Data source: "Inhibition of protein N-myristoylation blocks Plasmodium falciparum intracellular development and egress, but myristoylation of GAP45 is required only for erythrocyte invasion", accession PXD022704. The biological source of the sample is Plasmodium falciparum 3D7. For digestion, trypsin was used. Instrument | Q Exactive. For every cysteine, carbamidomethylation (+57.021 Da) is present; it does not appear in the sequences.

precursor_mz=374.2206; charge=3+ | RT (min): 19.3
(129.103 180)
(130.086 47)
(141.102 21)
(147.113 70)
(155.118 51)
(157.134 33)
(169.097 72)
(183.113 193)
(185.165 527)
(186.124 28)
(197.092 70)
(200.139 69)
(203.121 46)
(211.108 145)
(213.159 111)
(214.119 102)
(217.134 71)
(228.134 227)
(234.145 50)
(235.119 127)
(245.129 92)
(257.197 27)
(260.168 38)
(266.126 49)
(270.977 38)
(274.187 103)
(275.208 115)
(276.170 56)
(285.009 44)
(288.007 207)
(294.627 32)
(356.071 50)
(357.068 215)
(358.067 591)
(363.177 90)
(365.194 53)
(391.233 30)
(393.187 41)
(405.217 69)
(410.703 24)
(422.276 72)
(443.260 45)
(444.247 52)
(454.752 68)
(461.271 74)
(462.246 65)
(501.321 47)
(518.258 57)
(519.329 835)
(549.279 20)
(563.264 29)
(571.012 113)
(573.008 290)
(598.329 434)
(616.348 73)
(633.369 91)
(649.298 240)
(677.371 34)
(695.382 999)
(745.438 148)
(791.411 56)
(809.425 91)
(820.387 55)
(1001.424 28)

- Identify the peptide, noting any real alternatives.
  {"VIVNPHQVSK": "very strong, 99%"}

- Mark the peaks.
  147.113 = y1; 234.145 = y2; 461.271 = y4; 598.329 = y5; 695.382 = y6; 809.425 = y7; 405.217 = y7^2; 454.752 = y8^2; 213.159 = b2; 129.103 = y1-H2O; 130.086 = y1-NH3; 443.260 = y4-H2O; 444.247 = y4-NH3; 677.371 = y6-H2O; 791.411 = y7-H2O; 185.165 = a2; 363.177 = PHQ internal; 365.194 = HQV internal; 462.246 = PHQV internal; 549.279 = PHQVS internal

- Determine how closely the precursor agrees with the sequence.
  theoretical_mz=374.2206; error=-0.1 ppm.

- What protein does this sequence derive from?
  Rhoptry protein ROP14 (PF3D7_0613300, C6KSX6), residues 832 to 841.

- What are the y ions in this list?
  y1, y2, y4, y5, y6, y7 and y8.

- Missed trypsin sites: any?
  Zero missed sites.